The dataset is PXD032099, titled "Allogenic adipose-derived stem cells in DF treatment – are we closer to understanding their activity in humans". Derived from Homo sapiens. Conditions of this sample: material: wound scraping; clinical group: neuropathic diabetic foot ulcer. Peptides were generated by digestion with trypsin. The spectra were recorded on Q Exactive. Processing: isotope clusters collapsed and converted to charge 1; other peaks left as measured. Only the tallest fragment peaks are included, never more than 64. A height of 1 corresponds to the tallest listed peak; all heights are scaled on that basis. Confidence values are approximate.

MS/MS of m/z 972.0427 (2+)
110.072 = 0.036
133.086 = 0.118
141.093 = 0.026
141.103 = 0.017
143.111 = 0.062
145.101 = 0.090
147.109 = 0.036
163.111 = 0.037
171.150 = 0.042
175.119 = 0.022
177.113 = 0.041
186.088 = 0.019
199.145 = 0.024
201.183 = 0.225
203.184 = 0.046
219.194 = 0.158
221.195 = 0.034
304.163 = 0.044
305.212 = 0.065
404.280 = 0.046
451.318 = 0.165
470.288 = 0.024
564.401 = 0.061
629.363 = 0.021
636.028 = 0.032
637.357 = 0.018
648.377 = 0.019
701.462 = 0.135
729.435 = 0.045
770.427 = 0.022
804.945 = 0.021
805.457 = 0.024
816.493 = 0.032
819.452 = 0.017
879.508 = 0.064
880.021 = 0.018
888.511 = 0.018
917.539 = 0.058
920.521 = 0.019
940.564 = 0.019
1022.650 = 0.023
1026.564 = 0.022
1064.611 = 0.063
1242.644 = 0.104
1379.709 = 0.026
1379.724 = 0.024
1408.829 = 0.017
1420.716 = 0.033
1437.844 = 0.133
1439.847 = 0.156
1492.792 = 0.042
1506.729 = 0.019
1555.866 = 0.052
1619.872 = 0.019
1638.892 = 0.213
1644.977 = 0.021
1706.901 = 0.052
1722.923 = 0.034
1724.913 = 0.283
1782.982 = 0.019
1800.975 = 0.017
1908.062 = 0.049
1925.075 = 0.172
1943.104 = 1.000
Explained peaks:
mz,ion
451.318,y1 +K(itraq8)
564.401,y2 +L
701.462,y3 +H
816.493,y4 +D
917.539,y5 +T
1064.611,y6 +F
186.088,b2 +NA
879.508,b5 +NFK(itraq8)
1026.564,b6 +F
1242.644,b8 +TD
1379.709,b9 +H
1492.792,b10 +L
1943.104,prec
110.072,immonium H
305.212,whole tag
Proposed peptide: NANFK(itraq8)FTDHLK(itraq8)
Probability correct: 0.99
Modifications: an iTRAQ 8-plex tag on K5 and an iTRAQ 8-plex tag on K11 | Elemental formula: C75[13C]14H139N23[15N]2O23 | Calculated monoisotopic mass: 1942.0886 Da | Precursor error: -9.1 ppm | Explained intensity: 41% | Source protein: Haptoglobin (HP, P00738) | Location: 287-297 | Order taken from the database: N1-A2, N3-K5